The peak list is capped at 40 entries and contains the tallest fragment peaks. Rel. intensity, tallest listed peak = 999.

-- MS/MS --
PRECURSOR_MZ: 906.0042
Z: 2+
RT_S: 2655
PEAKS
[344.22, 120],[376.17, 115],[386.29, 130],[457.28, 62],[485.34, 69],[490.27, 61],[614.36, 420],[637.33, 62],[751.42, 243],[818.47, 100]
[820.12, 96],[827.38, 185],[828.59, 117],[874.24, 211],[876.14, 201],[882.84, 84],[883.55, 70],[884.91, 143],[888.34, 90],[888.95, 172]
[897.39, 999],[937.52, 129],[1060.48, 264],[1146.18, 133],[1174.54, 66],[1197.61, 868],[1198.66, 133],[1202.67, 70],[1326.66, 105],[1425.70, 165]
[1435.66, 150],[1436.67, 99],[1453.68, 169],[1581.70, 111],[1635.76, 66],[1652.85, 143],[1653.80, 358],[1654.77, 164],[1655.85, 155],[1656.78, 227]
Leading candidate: (tmt)-RVEPYGENFNK(tmt) - 99%
PTMs: a TMT 6/10/11-plex tag on the N-terminus and a TMT 6/10/11-plex tag on K11 | Calculated monoisotopic mass: 1809.9779 Da | Bonds covered: 8 of 10 | Protein: Apolipoprotein A-IV (APOA4, P06727) | Taxon: Homo sapiens | Measured neutral mass: 1809.994 Da
Ions assigned:
m/z 376.17: y1
m/z 386.29: b1
m/z 457.28: a2
m/z 485.34: b2
m/z 490.27: y2
m/z 614.36: b3
m/z 637.33: y3
m/z 751.42: y4
m/z 897.39: p-H2O++
m/z 937.52: y6
m/z 1060.48: b7
m/z 1174.54: b8
m/z 1197.61: y8
m/z 1198.66: y8 M+1
m/z 1326.66: y9
m/z 1425.70: y10
m/z 1435.66: b10
m/z 1436.67: b10 M+1

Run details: The biological material was derived from Homo sapiens. Sample details: material: formalin-fixed paraffin-embedded tumour tissue; clinical group: soft tissue sarcoma; mixed: 10 sarcoma patient samples plus pooled reference; fraction: high-pH fraction 04. Digestion of the proteins employed trypsin. Fragmentation: CID; instrument: Orbitrap Fusion Lumos. MS2 resolution: low (0.5 m/z tolerance).